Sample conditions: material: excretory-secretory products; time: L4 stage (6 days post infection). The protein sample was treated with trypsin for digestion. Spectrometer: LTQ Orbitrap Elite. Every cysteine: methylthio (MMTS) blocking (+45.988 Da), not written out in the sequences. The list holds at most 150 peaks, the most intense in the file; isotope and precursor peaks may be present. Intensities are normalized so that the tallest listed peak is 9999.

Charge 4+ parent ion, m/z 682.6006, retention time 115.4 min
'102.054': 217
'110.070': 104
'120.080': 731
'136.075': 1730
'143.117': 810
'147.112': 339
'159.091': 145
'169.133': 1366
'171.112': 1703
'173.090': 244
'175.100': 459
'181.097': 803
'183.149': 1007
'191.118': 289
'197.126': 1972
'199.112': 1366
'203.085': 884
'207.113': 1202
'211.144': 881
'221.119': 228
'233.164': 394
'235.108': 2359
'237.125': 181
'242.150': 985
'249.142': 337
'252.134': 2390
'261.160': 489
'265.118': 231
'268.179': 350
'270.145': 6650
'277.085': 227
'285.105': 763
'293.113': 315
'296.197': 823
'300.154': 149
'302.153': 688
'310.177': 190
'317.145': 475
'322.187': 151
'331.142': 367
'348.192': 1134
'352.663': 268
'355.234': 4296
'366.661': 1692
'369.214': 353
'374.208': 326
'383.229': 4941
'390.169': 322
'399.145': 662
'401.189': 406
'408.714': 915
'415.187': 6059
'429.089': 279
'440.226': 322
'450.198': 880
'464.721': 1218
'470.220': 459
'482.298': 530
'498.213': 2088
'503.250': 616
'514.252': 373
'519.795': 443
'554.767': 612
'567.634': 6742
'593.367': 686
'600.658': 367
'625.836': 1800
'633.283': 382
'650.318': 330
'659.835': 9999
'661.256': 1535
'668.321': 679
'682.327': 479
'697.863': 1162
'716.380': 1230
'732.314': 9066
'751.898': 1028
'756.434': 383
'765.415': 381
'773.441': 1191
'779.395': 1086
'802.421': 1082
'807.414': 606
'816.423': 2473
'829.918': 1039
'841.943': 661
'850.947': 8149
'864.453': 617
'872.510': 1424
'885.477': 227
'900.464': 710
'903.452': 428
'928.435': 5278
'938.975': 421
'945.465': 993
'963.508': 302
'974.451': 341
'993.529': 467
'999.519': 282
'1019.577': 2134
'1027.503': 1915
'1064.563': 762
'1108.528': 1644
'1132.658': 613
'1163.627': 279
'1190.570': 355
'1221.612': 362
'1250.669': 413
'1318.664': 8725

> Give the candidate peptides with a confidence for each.
M[+15.9949]HNVYAPVVPTAIPIYEPLRPGCK, 99%

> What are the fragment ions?
659.835: y11++; 732.314: b6; 1318.664: y11; 850.947: y15++; 567.634: y15+++; 270.145: internal-PTA; 415.187: b7++; 928.435: b8; 383.229: internal-PTAI; 816.423: y7; 252.134: internal-PTA-H2O; 235.108: internal-YA; 498.213: b4; 1027.503: b9; 136.075: immonium Y; 366.661: b6++; 1108.528: y9; 716.380: y12++; 464.721: b8++; 207.113: internal-YA-CO; 802.421: y14++; 751.898: y13++; 183.149: internal-IP-CO; 945.465: y8; 408.714: y7++; 211.144: internal-IP; 296.197: internal-PVV; 285.105: b2; 593.367: internal-PTAIPI; 399.145: b3; 841.943: y15-H2O++; 503.250: internal-PIYE; 554.767: y9++; 470.220: a4; 514.252: b9++; 600.658: y16+++; 331.142: b5++; 1221.612: y10; 369.214: internal-VPTA; 147.112: y1; 374.208: internal-PIY; 390.169: internal-YEP; 440.226: y11+++; 293.113: internal-YE; 963.508: b9-CH4SO; 173.090: internal-TA; 265.118: internal-YE-CO; 102.054: immonium E; 110.070: immonium H

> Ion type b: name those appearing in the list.
b2, b3, b4, b5, b6, b7, b8 and b9.

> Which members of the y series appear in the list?
y1, y7, y8, y9, y10, y11, y12, y13, y14, y15 and y16.

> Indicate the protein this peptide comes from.
Galectin (HPBE_LOCUS11953, A0A183FUQ2), residues 1 to 24.

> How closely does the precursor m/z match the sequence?
Computed m/z 682.6009, giving -0.5 ppm error.